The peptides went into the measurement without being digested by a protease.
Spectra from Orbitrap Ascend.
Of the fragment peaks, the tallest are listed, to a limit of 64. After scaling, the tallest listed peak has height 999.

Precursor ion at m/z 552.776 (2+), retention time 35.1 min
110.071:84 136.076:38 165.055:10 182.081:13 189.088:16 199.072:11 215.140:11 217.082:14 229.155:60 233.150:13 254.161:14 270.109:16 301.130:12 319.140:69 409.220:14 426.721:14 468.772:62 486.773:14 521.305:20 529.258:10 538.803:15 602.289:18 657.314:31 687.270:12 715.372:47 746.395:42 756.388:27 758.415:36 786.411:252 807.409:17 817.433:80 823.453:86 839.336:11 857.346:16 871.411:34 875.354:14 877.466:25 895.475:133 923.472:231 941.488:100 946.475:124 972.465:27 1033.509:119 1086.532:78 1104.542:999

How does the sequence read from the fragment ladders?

The uncharged mass of the precursor at m/z 552.776 (2+) is 1103.537 Da.

y ladder, starting at 19.018 for water plus a proton, read from the C-terminus:
y1 182.081: +163.063 = Y
y2 319.140: +137.059 = H
y 746.395: +427.255 = unidentified residues
y 817.433: +71.038 = A
y 946.475: +129.042 = E
y 1033.509: +87.034 = S
Last y ion to whole peptide (MH+): 71.04 = A

The b series is read from the N-terminus and starts from a proton (1.007):
b 602.289: +601.282 = unidentified residues
b 715.372: +113.083 = L/I
b 786.411: +71.039 = A
b 923.472: +137.061 = H
MH+ less water exceeds the last b ion by 163.06, corresponding to Y

b 602.289 plus y 746.395 differs from the neutral mass plus two protons by 243.13 = a gap that may be D + K, or R + S (this step gives no order)

The steps fix ASEA<243.13>LAHY, where a mass stands for residues that they leave open. Each L may be isoleucine.

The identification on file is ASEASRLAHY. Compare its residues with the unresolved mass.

- SR: calculated 243.133, observed 243.13
Whole peptide: calculated 1103.536 Da, measured 1103.537.

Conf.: near certain
Labelled peaks:
  1104.542 prec+
  786.411 b8+
  923.472 b9+
  895.475 a9+
  946.475 y8+
  1033.509 y9+
  110.071 H immonium
  817.433 y7+
  319.140 y2+
  715.372 b7+
  746.395 y6+
  136.076 Y immonium
  758.415 a8+
  602.289 b6+
  270.109 b3-H2O+
  409.220 y7++
  182.081 y1+
  301.130 y2-H2O+